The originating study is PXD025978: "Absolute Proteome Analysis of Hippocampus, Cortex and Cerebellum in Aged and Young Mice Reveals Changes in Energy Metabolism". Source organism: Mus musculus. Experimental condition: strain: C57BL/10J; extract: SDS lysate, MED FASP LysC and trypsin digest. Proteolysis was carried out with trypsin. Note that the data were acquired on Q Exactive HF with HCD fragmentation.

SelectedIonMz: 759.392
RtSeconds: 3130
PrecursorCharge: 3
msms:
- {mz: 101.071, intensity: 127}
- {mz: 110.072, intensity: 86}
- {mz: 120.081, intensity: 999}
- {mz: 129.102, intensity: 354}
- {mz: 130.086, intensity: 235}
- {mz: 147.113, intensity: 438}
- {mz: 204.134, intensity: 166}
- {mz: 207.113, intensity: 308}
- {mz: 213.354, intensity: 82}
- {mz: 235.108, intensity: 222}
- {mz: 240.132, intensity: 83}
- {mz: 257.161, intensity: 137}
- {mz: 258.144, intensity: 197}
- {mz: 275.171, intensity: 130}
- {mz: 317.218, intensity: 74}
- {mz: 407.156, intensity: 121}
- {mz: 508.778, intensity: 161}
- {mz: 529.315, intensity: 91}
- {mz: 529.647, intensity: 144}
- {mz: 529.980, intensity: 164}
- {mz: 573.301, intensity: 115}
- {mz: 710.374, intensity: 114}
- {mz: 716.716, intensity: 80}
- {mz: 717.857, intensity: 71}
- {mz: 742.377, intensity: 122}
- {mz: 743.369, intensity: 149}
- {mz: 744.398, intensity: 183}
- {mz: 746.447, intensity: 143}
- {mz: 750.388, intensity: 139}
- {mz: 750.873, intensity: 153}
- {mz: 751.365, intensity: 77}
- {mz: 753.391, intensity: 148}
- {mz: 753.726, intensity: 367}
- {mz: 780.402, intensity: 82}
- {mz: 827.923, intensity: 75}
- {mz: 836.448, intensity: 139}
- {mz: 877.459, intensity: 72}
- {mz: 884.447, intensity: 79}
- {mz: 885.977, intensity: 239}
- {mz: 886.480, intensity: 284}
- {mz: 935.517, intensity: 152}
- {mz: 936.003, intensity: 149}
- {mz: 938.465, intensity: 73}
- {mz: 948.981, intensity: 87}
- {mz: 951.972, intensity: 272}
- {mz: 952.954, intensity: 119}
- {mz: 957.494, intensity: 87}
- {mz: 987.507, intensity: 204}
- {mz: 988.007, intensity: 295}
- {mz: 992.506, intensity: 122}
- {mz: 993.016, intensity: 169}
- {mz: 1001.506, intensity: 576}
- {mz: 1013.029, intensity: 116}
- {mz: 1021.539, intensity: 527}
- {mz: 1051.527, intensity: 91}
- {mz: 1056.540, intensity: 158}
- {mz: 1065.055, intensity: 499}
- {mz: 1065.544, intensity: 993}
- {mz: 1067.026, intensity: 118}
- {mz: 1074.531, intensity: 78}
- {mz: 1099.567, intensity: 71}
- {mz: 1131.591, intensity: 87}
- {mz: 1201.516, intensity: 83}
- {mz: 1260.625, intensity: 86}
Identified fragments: 101.071 (imm(Q)) | 120.081 (imm(F)) | 129.102 (y1-H2O) | 130.086 (y1-NH3) | 147.113 (y1) | 207.113 (a2) | 235.108 (b2) | 257.161 (y2-H2O) | 258.144 (y2-NH3) | 275.171 (y2) | 407.156 (b4) | 508.778 (b10^2) | 573.301 (y10^2) | 710.374 (y20^3) | 753.391 (precursor-H2O^3) | 753.726 (precursor-NH3^3) | 827.923 (y15-NH3^2) | 836.448 (y15^2) | 877.459 (y16-NH3^2) | 885.977 (y16^2) | 886.480 (y16^2 isotope) | 935.517 (y17^2) | 951.972 (b18^2) | 992.506 (b19-H2O^2) | 993.016 (y18^2) | 1001.506 (b19^2) | 1013.029 (y19-NH3^2) | 1021.539 (y19^2) | 1056.540 (b20-H2O^2) | 1065.055 (y20^2) | 1065.544 (b20^2) | 1131.591 (b11) | 1260.625 (b12)
Suggested sequence: FSGDVVLAARDEERGQTAVQK, 0.99
Elemental formula: C96H158N30O34; Share of listed intensity explained: 71%; Bonds covered: 12 of 20; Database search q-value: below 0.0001; Measured neutral mass: 2275.154 Da; Order not fixed by the main ion series: L7-R10, E13-A18